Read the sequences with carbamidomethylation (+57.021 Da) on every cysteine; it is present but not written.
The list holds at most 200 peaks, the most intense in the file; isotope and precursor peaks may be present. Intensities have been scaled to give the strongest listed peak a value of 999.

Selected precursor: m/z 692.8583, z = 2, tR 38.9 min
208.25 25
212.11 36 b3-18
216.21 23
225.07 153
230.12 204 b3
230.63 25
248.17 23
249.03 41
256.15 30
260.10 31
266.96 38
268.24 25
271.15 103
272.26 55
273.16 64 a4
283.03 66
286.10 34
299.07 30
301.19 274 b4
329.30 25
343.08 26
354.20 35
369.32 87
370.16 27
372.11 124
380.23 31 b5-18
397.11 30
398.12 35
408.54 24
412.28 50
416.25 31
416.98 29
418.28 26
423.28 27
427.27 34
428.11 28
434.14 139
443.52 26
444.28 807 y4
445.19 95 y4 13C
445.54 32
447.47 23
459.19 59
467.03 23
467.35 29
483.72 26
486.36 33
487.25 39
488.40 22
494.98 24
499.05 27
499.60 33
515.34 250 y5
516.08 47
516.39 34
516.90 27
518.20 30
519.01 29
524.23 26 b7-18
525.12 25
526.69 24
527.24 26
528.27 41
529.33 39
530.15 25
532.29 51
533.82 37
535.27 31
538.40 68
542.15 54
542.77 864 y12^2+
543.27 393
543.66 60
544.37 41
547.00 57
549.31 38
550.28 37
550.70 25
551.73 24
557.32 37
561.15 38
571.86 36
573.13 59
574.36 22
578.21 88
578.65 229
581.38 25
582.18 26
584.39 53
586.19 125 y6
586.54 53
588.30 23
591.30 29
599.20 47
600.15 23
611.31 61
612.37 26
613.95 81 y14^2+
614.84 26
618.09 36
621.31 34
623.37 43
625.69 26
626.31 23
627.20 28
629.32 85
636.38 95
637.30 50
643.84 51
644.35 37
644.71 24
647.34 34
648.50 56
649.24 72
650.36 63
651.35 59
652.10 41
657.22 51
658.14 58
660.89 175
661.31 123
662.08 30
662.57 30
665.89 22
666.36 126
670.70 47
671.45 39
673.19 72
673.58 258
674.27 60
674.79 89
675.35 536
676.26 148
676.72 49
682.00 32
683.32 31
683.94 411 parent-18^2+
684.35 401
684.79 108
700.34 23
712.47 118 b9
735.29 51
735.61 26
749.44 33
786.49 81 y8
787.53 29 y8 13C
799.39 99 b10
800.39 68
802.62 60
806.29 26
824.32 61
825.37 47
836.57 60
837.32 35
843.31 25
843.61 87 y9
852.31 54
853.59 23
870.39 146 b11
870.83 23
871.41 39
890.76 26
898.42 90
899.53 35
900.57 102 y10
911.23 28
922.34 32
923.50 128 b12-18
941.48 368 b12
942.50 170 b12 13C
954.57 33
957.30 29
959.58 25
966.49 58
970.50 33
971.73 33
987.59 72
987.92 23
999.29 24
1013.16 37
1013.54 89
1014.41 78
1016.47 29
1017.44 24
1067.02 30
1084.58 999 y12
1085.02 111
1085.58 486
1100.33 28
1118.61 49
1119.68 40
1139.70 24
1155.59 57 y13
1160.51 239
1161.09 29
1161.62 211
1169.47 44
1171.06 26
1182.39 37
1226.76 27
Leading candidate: SAAAPSGGLSAAPTAR
Match probability: 99%
Close rivals: none close
PTMs: none
Elemental formula: C57H97N19O21
Theoretical neutral mass: 1383.7106 Da
Precursor mass error: -6.2 ppm
Share of listed intensity explained: 36%
From protein: Uncharacterized protein (AB1Y20_019321, A0AB34JTZ9)
Taxon: Prymnesium parvum
Neutral mass: 1383.702 Da
Residues whose order the peaks leave open: S1-A2, P5-S6, P13-R16

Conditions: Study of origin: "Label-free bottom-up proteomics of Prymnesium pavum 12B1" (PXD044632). The sample was sourced from Prymnesium parvum. Sample conditions: strain: 12B1; material: lyophilized cell pellet; extract: tryptic peptides (urea/SDS lysate). Enzymatic digestion was performed using trypsin. Acquisition: CID on Orbitrap Fusion. The fragment scans are low resolution (about ±0.5 m/z).